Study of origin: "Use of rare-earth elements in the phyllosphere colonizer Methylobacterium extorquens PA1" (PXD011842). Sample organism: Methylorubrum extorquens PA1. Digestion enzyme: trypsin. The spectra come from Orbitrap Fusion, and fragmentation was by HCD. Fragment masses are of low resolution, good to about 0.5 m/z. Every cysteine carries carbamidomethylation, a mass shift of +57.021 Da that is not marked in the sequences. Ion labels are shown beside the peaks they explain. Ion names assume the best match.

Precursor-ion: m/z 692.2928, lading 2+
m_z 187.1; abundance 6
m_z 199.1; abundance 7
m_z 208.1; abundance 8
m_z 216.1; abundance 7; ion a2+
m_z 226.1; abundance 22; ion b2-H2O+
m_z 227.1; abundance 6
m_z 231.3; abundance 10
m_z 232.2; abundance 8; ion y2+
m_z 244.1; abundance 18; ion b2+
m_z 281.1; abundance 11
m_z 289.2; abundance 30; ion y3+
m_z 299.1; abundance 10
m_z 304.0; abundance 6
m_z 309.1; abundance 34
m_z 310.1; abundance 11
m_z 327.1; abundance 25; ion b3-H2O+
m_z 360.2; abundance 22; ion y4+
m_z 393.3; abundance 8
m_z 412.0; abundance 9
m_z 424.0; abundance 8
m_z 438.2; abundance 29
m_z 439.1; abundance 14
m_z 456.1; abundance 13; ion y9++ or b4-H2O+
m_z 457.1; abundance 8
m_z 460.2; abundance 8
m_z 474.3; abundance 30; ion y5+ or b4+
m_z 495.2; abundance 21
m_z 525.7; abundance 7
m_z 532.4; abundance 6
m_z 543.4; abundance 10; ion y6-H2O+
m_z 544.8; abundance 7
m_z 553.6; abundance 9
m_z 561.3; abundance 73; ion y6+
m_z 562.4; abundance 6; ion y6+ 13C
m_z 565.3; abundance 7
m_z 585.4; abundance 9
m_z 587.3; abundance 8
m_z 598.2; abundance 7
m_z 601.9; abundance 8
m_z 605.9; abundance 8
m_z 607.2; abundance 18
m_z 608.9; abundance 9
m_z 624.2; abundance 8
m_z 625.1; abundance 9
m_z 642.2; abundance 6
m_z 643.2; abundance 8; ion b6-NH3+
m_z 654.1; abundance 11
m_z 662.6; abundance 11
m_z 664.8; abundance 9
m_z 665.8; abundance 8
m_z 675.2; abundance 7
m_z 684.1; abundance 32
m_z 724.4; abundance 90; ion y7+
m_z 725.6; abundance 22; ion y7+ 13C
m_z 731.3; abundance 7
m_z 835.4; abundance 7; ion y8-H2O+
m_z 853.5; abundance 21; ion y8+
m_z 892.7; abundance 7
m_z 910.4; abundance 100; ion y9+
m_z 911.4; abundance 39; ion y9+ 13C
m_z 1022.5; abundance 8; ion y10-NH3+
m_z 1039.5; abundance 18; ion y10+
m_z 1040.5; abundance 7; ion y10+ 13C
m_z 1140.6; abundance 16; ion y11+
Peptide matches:
1. ENTEGEYSNAGGR (99%)
Formula: C54H82N18O25 | Error: +0.9 ppm | Explained intensity: 58% | Bonds covered: 9 of 12 | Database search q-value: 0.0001 | Neutral mass: 1382.571 Da | Stretches of unproven order: E1-N2, S8-N9, G12-R13